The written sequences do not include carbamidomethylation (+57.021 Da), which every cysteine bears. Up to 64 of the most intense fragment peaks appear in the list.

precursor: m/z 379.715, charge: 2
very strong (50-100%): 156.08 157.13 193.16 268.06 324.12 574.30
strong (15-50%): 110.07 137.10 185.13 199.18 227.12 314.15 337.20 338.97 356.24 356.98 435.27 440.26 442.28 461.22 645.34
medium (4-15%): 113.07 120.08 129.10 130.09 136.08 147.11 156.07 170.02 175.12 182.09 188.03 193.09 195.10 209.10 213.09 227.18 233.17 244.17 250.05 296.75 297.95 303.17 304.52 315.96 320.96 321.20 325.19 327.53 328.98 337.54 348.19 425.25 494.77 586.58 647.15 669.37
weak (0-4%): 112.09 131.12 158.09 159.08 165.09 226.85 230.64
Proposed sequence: LALFSAH (high)
PTMs: none | Calculated mass: 757.4123 Da | Share of listed intensity explained: 43% | Protein: Ly6/PLAUR domain-containing protein 1 (LYPD1, Q8N2G4) | Residues: 134-140 | Neutral mass: 757.415 Da
Fragment ions: 156.08 y1 | 227.12 y2 | 314.15 y3 | 461.22 y4 | 574.30 y5 | 645.34 y6 | 185.13 b2 | 209.10 y2-H2O | 157.13 a2 | 159.08 internal SA | 348.19 internal LFS | 110.07 immonium H | 120.08 immonium F

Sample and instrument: The sample under study is from Homo sapiens. Ions fragmented via HCD.